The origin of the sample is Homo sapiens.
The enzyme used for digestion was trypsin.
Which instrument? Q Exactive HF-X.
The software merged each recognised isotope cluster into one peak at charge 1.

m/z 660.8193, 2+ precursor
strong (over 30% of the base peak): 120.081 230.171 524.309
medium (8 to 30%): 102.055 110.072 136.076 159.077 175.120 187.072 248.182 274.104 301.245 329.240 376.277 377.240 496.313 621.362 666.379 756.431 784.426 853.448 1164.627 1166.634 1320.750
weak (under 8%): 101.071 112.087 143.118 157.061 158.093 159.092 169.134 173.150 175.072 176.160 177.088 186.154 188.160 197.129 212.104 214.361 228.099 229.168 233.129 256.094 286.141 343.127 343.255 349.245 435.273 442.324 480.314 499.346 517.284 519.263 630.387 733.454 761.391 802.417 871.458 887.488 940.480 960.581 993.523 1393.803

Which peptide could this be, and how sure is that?
[TMT6plex]-FFPYSSADAS - near certain

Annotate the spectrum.
Imm-F at 120.08; Imm-Y at 136.08; y_2-18 at 159.08; y_2 at 177.09; whole tag at 230.17; y_3-18 at 274.10; a_1 at 349.25; b_1 at 377.24; a_2 at 496.31; b_2 at 524.31; b_3 at 621.36; a_4 at 756.43; b_4 at 784.43; b_5-18 at 853.45; b_5 at 871.46; b_6-18 at 940.48